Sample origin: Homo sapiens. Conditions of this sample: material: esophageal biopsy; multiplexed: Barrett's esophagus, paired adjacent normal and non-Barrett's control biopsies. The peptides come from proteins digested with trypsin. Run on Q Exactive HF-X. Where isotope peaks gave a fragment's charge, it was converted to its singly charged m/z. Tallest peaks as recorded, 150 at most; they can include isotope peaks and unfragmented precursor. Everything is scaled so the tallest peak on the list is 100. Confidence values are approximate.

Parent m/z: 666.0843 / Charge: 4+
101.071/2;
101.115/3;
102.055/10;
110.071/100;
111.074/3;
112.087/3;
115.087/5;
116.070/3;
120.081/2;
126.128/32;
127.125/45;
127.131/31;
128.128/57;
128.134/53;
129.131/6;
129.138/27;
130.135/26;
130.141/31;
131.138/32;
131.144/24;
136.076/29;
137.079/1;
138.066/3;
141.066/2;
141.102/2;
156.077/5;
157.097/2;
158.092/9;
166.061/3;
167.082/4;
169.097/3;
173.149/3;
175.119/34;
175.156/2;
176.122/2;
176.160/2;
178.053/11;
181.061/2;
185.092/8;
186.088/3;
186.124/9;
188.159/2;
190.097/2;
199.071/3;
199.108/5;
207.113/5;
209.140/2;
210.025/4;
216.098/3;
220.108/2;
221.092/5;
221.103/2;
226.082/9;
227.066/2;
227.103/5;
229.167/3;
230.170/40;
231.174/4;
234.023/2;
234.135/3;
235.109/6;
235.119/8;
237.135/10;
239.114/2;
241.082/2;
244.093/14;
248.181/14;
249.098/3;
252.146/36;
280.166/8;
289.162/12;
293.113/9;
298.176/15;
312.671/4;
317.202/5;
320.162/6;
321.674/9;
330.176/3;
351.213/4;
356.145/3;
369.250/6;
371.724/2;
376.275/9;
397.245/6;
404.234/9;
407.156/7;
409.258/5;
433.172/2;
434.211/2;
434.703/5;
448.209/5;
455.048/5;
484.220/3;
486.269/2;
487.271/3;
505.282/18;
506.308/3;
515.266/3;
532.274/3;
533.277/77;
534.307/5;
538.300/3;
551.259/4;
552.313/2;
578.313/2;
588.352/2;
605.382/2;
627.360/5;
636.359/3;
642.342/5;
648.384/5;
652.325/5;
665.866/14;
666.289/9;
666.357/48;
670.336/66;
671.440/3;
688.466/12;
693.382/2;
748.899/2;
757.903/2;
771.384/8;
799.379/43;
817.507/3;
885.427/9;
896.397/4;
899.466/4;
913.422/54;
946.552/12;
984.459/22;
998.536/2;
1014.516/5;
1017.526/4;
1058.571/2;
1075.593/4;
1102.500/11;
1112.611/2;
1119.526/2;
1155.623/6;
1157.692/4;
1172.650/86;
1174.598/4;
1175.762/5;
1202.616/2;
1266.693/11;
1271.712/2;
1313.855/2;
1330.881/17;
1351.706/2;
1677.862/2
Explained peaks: 102.06 is Imm-E | 110.07 is Imm-H | 111.07 is Imm-H 13C | 112.09 is Imm-R-NH3 | 126.13 is reporter ion | 127.13 is reporter ion | 127.13 is reporter ion | 128.13 is reporter ion | 128.13 is reporter ion | 129.13 is reporter ion | 129.14 is reporter ion | 130.14 is reporter ion | 130.14 is reporter ion | 131.14 is reporter ion | 131.14 is reporter ion | 136.08 is Imm-Y | 137.08 is Imm-Y 13C | 158.09 is y1-NH3+ | 175.12 is y1+ | 176.12 is y1+ 13C | 186.09 is int NA | 199.11 is int PE-CO | 207.11 is int AY-CO | 216.10 is int EN-CO | 226.08 is int EN-H2O | 227.10 is int PE | 230.17 is cleaved tag | 231.17 is cleaved tag 13C | 235.11 is int AY | 244.09 is int EN | 293.11 is int YE | 317.20 is b1+ | 356.15 is int PEE | 404.23 is b2+ | 407.16 is int YEN | 409.26 is y5++ | 448.21 is b6-H2O++ | 484.22 is b7-NH3++ | 505.28 is a3+ | 515.27 is b3-H2O+ | 533.28 is b3+ | 538.30 is y7++ | 578.31 is y8-NH3++ | 627.36 is y9-H2O++ | 636.36 is y9++ | 642.34 is a4+ | 652.33 is b4-H2O+ | 670.34 is b4+ | 671.44 is y4-NH3+ | 688.47 is y4+ | 693.38 is y10++ | 748.90 is y11-H2O++ | 757.90 is y11++ | 771.38 is a5+ | 799.38 is b5+ | 817.51 is y5+ | 885.43 is a6+ | 896.40 is b6-NH3+ | 899.47 is int PEEEGK[TMT6plex] | 913.42 is b6+ | 946.55 is y6+ | 984.46 is b7+ | 1058.57 is y7-NH3+ | 1075.59 is y7+ | 1155.62 is y8-NH3+ | 1172.65 is y8+ | 1271.71 is y9+ | 1677.86 is y12+
First choice: [TMT6plex]-SSEHENAYENVPEEEGK[TMT6plex]VR
How sure: 99%
Modifications: a TMT 6/10/11-plex tag on the N-terminus and a TMT 6/10/11-plex tag on K17 | Molecular formula: C107[13C]8H179N29[15N]2O41 | Calculated mass: 2660.3084 Da | Cleavages seen: 16 of 18 | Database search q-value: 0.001 | Species: Homo sapiens | Precursor neutral mass: 2660.308 Da | Order not fixed by the main ion series: G16-V18